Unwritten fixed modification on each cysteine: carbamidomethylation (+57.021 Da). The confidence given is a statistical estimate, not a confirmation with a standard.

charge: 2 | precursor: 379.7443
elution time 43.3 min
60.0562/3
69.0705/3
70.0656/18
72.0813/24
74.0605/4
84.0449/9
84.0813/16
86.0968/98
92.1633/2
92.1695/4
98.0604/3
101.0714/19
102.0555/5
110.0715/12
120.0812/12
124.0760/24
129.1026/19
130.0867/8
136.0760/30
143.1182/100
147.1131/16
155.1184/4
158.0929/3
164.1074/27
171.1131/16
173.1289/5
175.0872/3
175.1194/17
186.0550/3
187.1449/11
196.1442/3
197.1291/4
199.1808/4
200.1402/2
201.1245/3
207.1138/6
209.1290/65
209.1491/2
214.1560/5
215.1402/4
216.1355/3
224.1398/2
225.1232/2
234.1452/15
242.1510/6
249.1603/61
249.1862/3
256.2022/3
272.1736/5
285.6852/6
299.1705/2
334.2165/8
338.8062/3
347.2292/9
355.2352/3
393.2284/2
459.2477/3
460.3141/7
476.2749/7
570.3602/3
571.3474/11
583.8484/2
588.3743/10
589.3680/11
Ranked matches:
- GLQLLSK | 99%
PTMs: none | Molecular formula: C34H63N9O10 | Calculated mass: 757.4698 Da | Precursor error: +5.6 ppm | Share of listed intensity explained: 46% | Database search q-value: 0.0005 | Protein's organism: Mus musculus | Order not fixed by the main ion series: G1-L2
Annotation: 84.0449 [imm(Q-NH3)]; 84.0813 [imm(K-NH3)]; 86.0968 [imm(L/I)]; 101.0714 [imm(Q)]; 129.1026 [y1-H2O]; 130.0867 [y1-NH3]; 143.1182 [a2]; 147.1131 [y1]; 171.1131 [b2]; 216.1355 [y2-H2O]; 234.1452 [y2]; 285.6852 [y5-H2O²⁺]; 299.1705 [b3]; 347.2292 [y3]; 355.2352 [internal LQL]; 460.3141 [y4]; 570.3602 [y5-H2O]; 571.3474 [y5-NH3]; 588.3743 [y5]

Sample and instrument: Derived from Mus musculus. Conditions of this sample: material: brain tryptic digest; dose: 100 ng peptide injected. Proteins were subjected to digestion with trypsin. The measurements used Q Exactive as the mass spectrometer and HCD for fragmentation.